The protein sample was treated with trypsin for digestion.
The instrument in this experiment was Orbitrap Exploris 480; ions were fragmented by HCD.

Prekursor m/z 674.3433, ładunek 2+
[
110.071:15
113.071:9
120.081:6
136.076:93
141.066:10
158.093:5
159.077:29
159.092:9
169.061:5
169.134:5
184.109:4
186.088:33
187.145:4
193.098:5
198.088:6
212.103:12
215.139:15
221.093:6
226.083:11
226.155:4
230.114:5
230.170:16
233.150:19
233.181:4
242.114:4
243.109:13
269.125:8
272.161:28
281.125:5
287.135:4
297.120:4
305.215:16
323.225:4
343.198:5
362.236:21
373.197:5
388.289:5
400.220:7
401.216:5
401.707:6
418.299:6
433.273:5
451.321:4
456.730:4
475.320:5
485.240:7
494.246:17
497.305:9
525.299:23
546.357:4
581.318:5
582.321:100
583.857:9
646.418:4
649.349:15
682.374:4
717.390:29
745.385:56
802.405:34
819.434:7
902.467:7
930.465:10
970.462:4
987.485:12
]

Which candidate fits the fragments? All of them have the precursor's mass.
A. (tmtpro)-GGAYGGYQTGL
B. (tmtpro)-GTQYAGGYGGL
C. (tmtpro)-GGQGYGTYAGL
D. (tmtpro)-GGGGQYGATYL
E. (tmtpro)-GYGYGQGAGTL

E

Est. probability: 0.99
Fragment assignments: 582.321 = b3 | 136.076 = Y immonium | 745.385 = b4 | 802.405 = b5 | 186.088 = internal GQ | 717.390 = a4 | 159.077 = internal GT | 272.161 = y3-H2O | 525.299 = b2 | 362.236 = b1 | 233.150 = y2 | 305.215 = tag ion | 215.139 = y2-H2O | 243.109 = internal GQG | 212.103 = internal AGT-H2O | 987.485 = b7 | 930.465 = b6 | 141.066 = internal GT-H2O | 497.305 = a2 | 902.467 = a6 | 400.220 = y5-H2O | 221.093 = internal YG | 343.198 = y4-H2O | 230.114 = internal AGT | 158.093 = internal GQ-CO | 193.098 = internal YG-CO | 970.462 = b7-NH3 | 287.135 = internal GAGT